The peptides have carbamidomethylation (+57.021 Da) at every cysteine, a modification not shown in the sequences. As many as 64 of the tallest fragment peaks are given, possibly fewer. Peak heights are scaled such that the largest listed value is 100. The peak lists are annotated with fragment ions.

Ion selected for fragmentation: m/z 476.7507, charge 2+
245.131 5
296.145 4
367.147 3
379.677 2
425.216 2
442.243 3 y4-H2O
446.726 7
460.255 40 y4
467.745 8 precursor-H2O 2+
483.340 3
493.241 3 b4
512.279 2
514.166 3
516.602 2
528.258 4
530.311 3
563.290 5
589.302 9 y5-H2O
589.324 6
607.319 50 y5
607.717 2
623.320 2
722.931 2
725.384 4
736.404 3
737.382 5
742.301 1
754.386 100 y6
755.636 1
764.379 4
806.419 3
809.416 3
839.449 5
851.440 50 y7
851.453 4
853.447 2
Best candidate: TPFFTSPR (very strong)
Mods: none
Monoisotopic mass: 951.4814 Da
Bond coverage: 4 of 7
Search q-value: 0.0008
Residues whose order the peaks leave open: T5-R8

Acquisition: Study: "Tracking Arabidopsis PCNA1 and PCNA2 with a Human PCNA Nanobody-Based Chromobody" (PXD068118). Sampled organism(s): Arabidopsis thaliana. The sample: material: flower buds; genotype: pPCNA1-PCNA1-TagRFP expressing; treatment: pull-down with RFP-Trap; extract: formaldehyde cross-linked RFP-Trap immunoprecipitate. Proteins were digested with trypsin. MS instrument: timsTOF Pro 2.